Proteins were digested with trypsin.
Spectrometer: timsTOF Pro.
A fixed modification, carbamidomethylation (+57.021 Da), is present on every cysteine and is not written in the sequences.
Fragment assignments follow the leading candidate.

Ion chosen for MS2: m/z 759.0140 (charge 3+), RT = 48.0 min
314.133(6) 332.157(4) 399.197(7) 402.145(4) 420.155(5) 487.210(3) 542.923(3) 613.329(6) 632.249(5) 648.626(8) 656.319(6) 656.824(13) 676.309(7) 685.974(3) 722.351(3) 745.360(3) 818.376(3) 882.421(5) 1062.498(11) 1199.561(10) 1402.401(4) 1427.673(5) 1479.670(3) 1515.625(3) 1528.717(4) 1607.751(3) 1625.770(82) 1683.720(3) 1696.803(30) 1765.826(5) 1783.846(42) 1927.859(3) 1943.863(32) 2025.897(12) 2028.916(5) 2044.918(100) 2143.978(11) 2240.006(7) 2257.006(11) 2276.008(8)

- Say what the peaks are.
  internal PTD 314.133, y3 399.197, internal TCSA 420.155, y5 613.329, b6-H2O 632.249, y17³⁺ 648.626, y11²⁺ 656.824, y9 1062.498, y10 1199.561, y12 1427.673, y13 1528.717, y14-H2O 1607.751, y14 1625.770, y15 1696.803, y16-H2O 1765.826, y16 1783.846, y17 1943.863, y18 2044.918, y19 2143.978

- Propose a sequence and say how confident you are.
  MVTCSAPTDIHNGFMTIHDK, high